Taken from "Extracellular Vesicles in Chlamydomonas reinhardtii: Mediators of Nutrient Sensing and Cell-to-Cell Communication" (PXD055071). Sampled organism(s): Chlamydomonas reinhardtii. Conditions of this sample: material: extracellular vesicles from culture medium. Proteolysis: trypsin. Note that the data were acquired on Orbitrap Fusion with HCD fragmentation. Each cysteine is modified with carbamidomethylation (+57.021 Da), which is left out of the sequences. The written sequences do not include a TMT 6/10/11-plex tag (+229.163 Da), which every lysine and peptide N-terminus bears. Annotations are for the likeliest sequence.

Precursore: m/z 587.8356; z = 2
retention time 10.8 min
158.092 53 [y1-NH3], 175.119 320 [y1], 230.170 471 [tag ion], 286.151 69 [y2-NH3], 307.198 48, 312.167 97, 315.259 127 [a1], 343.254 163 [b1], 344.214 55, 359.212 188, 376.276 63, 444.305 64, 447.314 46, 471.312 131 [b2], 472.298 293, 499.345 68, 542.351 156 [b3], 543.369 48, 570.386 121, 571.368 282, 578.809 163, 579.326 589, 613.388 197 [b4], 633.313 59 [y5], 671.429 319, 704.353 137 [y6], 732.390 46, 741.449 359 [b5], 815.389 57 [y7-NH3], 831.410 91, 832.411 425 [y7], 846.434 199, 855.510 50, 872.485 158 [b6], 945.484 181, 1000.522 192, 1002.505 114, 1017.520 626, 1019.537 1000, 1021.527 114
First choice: IQAAQMQR - 90%
PTMs: only the fixed ones; Precursor mass error: +6.4 ppm; Intensity explained: 36%; Bond coverage: 7 of 7; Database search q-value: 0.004; Source protein: 1,3-beta-glucan synthase (CHLRE_13g574900v5, A0A2K3CZX6); Residues: 1180-1187; Protein's organism: Chlamydomonas reinhardtii; Precursor neutral mass: 1173.657 Da